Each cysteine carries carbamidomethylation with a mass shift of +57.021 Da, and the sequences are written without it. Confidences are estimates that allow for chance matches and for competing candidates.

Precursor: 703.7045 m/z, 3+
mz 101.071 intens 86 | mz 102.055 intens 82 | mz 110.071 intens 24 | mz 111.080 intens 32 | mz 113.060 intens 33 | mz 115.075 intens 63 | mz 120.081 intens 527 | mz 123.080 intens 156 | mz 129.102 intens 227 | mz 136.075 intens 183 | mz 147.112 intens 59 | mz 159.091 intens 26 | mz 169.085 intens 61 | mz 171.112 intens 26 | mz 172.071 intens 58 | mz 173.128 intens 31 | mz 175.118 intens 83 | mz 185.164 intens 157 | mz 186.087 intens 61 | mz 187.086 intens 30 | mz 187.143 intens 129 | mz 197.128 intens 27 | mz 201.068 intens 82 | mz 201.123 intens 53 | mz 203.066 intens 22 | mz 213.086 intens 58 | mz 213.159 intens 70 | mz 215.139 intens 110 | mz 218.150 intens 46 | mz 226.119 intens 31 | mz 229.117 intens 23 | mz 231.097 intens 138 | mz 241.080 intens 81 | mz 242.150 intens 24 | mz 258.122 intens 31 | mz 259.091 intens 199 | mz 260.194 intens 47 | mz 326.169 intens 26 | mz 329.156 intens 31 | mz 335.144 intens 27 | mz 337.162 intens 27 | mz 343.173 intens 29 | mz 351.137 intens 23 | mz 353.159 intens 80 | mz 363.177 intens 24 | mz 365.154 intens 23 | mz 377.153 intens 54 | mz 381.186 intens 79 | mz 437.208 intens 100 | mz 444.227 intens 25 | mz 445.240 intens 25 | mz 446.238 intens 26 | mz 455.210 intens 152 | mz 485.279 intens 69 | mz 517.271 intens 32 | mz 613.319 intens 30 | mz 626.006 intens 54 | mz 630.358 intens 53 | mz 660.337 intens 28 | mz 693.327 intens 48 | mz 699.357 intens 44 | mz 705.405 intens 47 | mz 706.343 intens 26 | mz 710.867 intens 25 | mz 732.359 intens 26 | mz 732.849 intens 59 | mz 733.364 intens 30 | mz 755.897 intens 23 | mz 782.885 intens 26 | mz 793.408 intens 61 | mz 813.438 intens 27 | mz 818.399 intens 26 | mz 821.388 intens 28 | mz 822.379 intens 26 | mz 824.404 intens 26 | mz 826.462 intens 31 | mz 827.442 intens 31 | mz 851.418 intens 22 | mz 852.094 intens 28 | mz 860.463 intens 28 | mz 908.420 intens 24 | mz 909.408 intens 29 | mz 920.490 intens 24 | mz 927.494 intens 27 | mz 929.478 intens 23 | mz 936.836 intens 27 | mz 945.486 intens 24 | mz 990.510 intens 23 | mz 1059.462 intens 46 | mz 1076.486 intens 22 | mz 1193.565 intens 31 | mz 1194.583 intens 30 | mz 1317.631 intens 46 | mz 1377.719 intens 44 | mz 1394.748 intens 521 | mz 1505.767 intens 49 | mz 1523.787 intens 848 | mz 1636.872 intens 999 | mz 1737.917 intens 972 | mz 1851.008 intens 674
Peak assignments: y1 (175.12); y4 (517.27); y5 (630.36); y11 (1394.75); y12 (1523.79); y13 (1636.87); y14 (1737.92); y15 (1851.01); b2 (259.09); y11-NH3 (1377.72); y12-H2O (1505.77); y14-H2O++ (860.46); b2-H2O (241.08); b4-H2O (455.21); a1 (102.06); a2 (231.10); internal GI (171.11); internal LT-CO (187.14); internal LT-H2O (197.13); internal VE-CO (201.12); internal LT (215.14); internal VE (229.12); imm Q (101.07); imm F (120.08); imm Y (136.08)
Putative peptide: EELTLEGIRQFYINVER
Assignment confidence: confident
Monoisotopic mass: 2108.0902 Da
Mass error: +0.7 ppm
Bond coverage: 8 of 16
Order not fixed by the main ion series: G7-Y12, N14-E16

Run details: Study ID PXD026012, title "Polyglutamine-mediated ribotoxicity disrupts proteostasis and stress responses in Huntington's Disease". Species in the dataset: Homo sapiens and Mus musculus. Sample conditions: method: HCD, Orbitrap MS/MS peak list (MaxQuant). Protein cleavage by trypsin. These are deconvoluted peaks, so an ion of higher charge, the precursor included, can appear at its 1+ m/z.